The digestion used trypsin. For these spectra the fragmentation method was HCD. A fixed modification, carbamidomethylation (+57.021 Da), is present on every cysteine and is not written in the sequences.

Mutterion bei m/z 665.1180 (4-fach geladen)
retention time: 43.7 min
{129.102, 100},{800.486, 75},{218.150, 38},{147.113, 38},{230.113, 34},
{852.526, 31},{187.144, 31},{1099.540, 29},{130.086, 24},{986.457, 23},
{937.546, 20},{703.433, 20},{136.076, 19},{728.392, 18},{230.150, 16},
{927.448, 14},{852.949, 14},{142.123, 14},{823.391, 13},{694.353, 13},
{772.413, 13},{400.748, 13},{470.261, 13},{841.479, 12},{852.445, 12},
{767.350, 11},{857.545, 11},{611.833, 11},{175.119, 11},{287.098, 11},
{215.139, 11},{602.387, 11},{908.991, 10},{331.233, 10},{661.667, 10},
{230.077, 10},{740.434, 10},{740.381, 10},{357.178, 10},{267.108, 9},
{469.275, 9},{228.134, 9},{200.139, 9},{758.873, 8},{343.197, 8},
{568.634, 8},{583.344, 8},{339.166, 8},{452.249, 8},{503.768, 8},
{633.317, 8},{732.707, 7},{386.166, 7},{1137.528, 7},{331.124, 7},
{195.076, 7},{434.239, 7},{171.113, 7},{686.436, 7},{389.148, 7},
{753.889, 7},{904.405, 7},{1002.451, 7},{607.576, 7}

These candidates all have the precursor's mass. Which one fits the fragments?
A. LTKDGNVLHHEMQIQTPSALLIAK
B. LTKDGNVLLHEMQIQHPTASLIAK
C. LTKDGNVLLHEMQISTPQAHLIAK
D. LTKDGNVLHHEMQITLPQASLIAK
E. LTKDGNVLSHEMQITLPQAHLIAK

Choose B, LTKDGNVLLHEMQIQHPTASLIAK.

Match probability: 99%
Assignments: {"129.102": "y1-H2O", "800.486": "y8", "218.150": "y2", "147.113": "y1", "187.144": "a2", "130.086": "y1-NH3", "937.546": "y9", "703.433": "y7", "728.392": "b7", "852.949": "y15++ M+1", "772.413": "y21+++", "400.748": "y8++", "470.261": "int(PTASL)", "841.479": "b8", "852.445": "y15++", "287.098": "int(DGN)", "215.139": "b2", "602.387": "y6", "908.991": "y16++", "331.233": "y3", "740.381": "b13++", "357.178": "int(PTAS)", "469.275": "y9++", "200.139": "y2-H2O", "568.634": "y15+++", "583.344": "int(PTASLI)", "386.166": "int(DGNV)", "389.148": "int(EMQ)"}